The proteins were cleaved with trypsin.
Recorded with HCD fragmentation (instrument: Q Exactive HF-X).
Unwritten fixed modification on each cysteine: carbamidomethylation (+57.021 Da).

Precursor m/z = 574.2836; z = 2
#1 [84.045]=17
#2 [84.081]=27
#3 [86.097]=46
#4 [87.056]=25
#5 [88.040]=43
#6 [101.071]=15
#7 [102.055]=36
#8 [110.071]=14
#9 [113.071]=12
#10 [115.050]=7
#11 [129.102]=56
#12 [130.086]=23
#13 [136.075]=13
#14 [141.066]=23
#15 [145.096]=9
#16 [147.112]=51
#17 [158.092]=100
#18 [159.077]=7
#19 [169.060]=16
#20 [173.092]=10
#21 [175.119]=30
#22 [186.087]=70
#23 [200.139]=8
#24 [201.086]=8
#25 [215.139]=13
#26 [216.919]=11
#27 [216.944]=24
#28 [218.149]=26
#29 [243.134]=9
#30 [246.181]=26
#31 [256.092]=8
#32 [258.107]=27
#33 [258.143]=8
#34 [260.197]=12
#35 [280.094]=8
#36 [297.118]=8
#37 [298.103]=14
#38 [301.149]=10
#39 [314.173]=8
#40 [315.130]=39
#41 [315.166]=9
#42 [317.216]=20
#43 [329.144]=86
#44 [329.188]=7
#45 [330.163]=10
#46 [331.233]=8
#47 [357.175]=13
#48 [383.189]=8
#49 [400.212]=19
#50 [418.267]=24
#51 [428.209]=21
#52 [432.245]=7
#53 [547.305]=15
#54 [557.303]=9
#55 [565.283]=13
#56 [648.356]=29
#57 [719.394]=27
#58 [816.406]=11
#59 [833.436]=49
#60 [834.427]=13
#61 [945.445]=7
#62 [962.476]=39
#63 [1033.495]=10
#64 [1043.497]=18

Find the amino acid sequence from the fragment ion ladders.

A precursor at m/z 574.2836 with charge 2+ means a neutral mass of 1146.553 Da.

y series, reading in from the C-terminus, initial value water plus a proton (19.018):
y1 147.112: +128.094 = K
y2 218.149: +71.037 = A
y3 331.233: +113.084 = L/I
y4 418.267: +87.034 = S
y5 547.305: +129.038 = E
y6 648.356: +101.051 = T
y7 719.394: +71.038 = A
y8 833.436: +114.042 = N
y9 962.476: +129.040 = E
End of the y ladder to MH+: 185.08 = a gap that could be A + N, or G + Q

Here is the b series, read from the N-terminus and starting from a proton (1.007):
b2 186.087: +185.080 = a gap that could be A + N, or G + Q
b3 315.130: +129.043 = E

Reading, N- to C-terminus: [185.080 Da]ENATESLAK (unresolved stretches are given as masses). Each L may be isoleucine.

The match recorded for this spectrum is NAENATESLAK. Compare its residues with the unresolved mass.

185.080: NA, 185.080 by calculation
Its calculated mass is 1146.552 Da, and the precursor gives 1146.553.

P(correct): 0.99
Peak assignments: imm E-H2O = 84.045; imm K-NH3 = 84.081; imm L/I = 86.097; a1 = 87.056; imm E = 102.055; y1-H2O = 129.102; y1-NH3 = 130.086; int(AT-CO) = 145.096; y1 = 147.112; a2 = 158.092; b2-NH3 = 169.060; int(AT) = 173.092; b2 = 186.087; y2-H2O = 200.139; int(AE) = 201.086; y2 = 218.149; b3-H2O = 297.118; b3-NH3 = 298.103; b3 = 315.130; int(ESL) = 330.163; y3 = 331.233; y4 = 418.267; y5 = 547.305; parent-H2O(2+) = 565.283; y6 = 648.356; y7 = 719.394; y8-NH3 = 816.406; y8 = 833.436; y9-NH3 = 945.445; y9 = 962.476